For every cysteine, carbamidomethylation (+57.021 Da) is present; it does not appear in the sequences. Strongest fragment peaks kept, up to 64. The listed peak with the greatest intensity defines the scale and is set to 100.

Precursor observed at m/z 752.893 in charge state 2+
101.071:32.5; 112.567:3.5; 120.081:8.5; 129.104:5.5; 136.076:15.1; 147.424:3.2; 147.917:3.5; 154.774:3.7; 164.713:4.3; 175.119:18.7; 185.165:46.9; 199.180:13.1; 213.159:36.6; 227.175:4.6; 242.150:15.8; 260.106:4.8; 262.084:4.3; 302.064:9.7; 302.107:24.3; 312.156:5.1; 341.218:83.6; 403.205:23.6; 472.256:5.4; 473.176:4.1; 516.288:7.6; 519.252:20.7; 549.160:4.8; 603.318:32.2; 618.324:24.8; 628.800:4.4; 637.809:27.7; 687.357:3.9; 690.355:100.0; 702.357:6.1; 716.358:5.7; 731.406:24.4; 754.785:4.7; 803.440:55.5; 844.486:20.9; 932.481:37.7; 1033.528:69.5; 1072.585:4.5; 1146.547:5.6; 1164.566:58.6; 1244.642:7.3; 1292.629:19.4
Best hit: VLQMTEISSINNR (prob. 99%)
Elemental formula: C62H109N19O22S
Calculated mass: 1503.7715 Da
Intensity explained: 74%
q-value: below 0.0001
From protein: NAD kinase (nadK, A0A3S6QN07)
Location: 178-190
Organism: Liquorilactobacillus hordei
Matched peaks:
101.071:32.5 Q immonium; 112.567:3.5 n/a; 120.081:8.5 n/a; 129.104:5.5 n/a; 136.076:15.1 n/a; 147.424:3.2 n/a; 147.917:3.5 n/a; 154.774:3.7 n/a; 164.713:4.3 n/a; 175.119:18.7 y1; 185.165:46.9 a2; 199.180:13.1 n/a; 213.159:36.6 b2; 227.175:4.6 n/a; 242.150:15.8 internal LQ; 260.106:4.8 internal QM; 262.084:4.3 n/a; 302.064:9.7 n/a; 302.107:24.3 n/a; 312.156:5.1 n/a; 341.218:83.6 b3; 403.205:23.6 y3; 472.256:5.4 b4; 473.176:4.1 n/a; 516.288:7.6 y4; 519.252:20.7 n/a; 549.160:4.8 n/a; 603.318:32.2 y5; 618.324:24.8 n/a; 628.800:4.4 n/a; 637.809:27.7 y11-H2O 2+; 687.357:3.9 n/a; 690.355:100.0 y6; 702.357:6.1 b6; 716.358:5.7 n/a; 731.406:24.4 n/a; 754.785:4.7 n/a; 803.440:55.5 y7; 844.486:20.9 n/a; 932.481:37.7 y8; 1033.528:69.5 y9; 1072.585:4.5 n/a; 1146.547:5.6 y10-H2O; 1164.566:58.6 y10; 1244.642:7.3 n/a; 1292.629:19.4 y11
Further peaks fit a co-eluting peptide: M(+15.99)NNGDILLVENTR/2 at m/z 752.87, with 262.084 b2; 519.252 y4; 618.324 y5; 731.406 y6; 844.486 y7

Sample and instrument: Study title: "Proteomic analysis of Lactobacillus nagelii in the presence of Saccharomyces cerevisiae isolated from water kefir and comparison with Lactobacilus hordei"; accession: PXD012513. Conditions of this sample: organism: Liquorilactobacillus hordei; strain: TMW 1.1822; material: whole culture cells; treatment: none (single culture); time: 10 hour; medium: water kefir medium. Protease: trypsin. Run on Q Exactive HF, fragmented with HCD.